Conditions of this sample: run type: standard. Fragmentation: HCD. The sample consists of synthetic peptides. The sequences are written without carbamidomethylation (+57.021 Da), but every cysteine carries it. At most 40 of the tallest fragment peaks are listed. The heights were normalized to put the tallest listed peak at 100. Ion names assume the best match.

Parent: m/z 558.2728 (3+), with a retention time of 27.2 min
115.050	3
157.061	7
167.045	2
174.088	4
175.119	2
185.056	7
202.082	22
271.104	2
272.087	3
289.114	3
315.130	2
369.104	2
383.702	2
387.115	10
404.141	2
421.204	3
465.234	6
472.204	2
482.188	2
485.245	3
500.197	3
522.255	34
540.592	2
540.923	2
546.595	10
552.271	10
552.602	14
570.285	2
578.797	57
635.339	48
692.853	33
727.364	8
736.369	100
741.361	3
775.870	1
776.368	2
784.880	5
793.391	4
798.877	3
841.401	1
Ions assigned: [(736.369, "y(12)++"), (578.797, "y(9)++"), (635.339, "y(10)++"), (522.255, "y(8)++"), (692.853, "y(11)++"), (202.082, "b(2)"), (552.602, "precursor-NH3+++"), (387.115, "b(4)-NH3"), (552.271, "precursor-H2O+++"), (727.364, "y(12)-H2O++"), (185.056, "b(2)-NH3"), (465.234, "y(7)++"), (784.880, "y(13)-NH3++"), (793.391, "y(13)++"), (174.088, "a(2)"), (289.114, "b(3)"), (272.087, "b(3)-NH3"), (500.197, "b(5)-NH3"), (404.141, "b(4)"), (383.702, "y(6)++"), (175.119, "y(1)"), (570.285, "y(9)-NH3++"), (271.104, "b(3)-H2O")]
Peptide candidates:
#1 SNSDLLNYNRSYAR (prob. 0.99)
PTMs: none | Formula: C70H109N23O25 | Theoretical neutral mass: 1671.7965 Da | Matched intensity: 88%